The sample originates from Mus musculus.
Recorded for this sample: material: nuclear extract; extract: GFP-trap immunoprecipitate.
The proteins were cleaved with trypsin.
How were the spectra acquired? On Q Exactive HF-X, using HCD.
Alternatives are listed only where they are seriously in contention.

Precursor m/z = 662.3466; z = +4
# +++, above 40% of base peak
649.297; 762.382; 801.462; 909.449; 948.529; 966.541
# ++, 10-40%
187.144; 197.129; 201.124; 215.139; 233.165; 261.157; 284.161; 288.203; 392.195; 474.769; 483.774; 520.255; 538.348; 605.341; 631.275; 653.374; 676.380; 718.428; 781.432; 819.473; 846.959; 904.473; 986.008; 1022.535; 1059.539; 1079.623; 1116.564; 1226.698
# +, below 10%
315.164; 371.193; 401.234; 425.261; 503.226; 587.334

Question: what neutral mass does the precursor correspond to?
Mass (neutral) 2645.357 Da, computed as (m/z − 1.00728) × 4.

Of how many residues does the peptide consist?
22 residues long.

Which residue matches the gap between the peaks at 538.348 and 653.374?
Gap of 115.026 observed, consistent with residue mass 115.027 for aspartate (D).

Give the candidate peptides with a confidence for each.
{"LTSINFYDNNISRDVLQDLLHR": "98%"}

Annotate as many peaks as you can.
187.144 a2 | 197.129 b2-H2O | 215.139 b2 | 284.161 b3-H2O | 315.164 internal-SIN | 425.261 y3 | 538.348 y4 | 653.374 y5 | 676.380 y11 2+ | 781.432 y6 | 846.959 y14 2+ | 904.473 y15 2+ | 986.008 y16 2+ | 1059.539 y17 2+ | 1116.564 y18 2+